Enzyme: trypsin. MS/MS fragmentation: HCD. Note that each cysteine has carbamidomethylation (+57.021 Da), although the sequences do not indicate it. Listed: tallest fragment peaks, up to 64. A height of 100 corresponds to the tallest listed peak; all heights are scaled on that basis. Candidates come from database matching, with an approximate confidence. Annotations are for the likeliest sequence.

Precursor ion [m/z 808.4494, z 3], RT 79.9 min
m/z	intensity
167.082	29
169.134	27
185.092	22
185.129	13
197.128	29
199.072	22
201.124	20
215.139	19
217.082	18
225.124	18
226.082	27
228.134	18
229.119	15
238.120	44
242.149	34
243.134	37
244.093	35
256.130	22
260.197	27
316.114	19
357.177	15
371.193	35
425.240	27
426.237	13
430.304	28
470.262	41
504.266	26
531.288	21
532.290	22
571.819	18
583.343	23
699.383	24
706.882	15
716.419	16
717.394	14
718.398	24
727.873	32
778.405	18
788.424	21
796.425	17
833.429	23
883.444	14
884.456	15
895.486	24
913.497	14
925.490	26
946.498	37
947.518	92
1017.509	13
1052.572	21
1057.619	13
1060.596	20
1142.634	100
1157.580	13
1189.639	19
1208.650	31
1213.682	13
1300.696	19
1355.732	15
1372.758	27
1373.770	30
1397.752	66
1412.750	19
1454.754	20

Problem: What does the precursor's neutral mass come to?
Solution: In daltons, 2422.326, from (m/z − 1.00728) × 3.

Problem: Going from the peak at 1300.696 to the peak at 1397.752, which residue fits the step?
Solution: The peaks are 97.056 apart, matching proline (P) with residue mass 97.053.

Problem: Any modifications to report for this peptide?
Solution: No, there is none to report.

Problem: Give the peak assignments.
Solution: 260.197 = y2 +LK; 504.266 = y4 +ED; 718.398 = y6 +TI; 833.429 = y7 +D; 1142.634 = y10 +PVL; 571.819 = y10 2+; 1300.696 = y12 +SA; 1397.752 = y13 +P; 699.383 = y13 2+; 243.134 = b2 +IE; 371.193 = b3 +Q; 470.262 = b4 +V; 583.343 = b5 +I; 913.497 = b9; 225.124 = b2-H2O; 796.425 = b8-H2O; 895.486 = b9-H2O; 215.139 = a2; 238.120 = int(PSA-H2O); 256.130 = int(PSA); 357.177 = int(EQV); 425.240 = int(PVLD)

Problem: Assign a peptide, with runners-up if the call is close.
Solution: IEQVIGSSVIPSAPVLDTIEDLK [99%]
Further peaks fit a co-eluting peptide: ENFSDTGNFGFGVQEHIDLGIK (3+), giving 244.093 = b2; 430.304 = y4; 1052.572 = y9; 1355.732 = y12; 1412.750 = y13